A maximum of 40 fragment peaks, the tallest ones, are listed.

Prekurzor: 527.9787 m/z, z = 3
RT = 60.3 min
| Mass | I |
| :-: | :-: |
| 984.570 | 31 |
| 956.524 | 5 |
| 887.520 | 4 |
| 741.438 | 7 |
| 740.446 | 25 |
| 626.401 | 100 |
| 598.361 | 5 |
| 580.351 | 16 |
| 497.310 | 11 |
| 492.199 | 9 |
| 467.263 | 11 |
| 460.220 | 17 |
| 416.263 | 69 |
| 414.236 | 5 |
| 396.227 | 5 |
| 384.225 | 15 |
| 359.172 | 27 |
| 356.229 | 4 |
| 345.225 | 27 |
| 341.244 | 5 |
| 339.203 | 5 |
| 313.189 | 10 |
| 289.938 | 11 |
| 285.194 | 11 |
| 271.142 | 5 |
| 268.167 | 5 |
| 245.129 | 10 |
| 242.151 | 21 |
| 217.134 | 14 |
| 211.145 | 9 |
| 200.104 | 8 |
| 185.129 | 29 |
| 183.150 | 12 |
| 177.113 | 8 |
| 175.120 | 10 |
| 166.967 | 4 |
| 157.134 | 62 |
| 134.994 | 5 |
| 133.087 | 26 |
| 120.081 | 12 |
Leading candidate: ALGAALTPFNPLAGLR (almost certain, 99%)
Modified residues: none | Calculated monoisotopic mass: 1580.9039 Da | Explained intensity: 85% | Bonds covered: 12 of 15 | Taxon: Homo sapiens | Precursor neutral mass: 1580.914 Da
Annotated peaks: y1+ = 175.120 | y3+ = 345.225 | y4+ = 416.263 | y6+ = 626.401 | y7+ = 740.446 | y8+ = 887.520 | y9+ = 984.570 | b2+ = 185.129 | b3+ = 242.151 | b4+ = 313.189 | b5+ = 384.225 | b6+ = 497.310 | b7+ = 598.361 | b10+ = 956.524 | b7-H2O+ = 580.351 | a2+ = 157.134 | a4+ = 285.194 | a5+ = 356.229 | int PL-CO = 183.150 | int GAA = 200.104 | int PL = 211.145 | int PF-CO = 217.134 | int PF = 245.129 | int PLAG = 339.203 | int PFN = 359.172 | int NPLA = 396.227 | int TPFN = 460.220 | imm(F) = 120.081

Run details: The sample was prepared from Homo sapiens. The protease here was trypsin. Peptide fragmentation: HCD.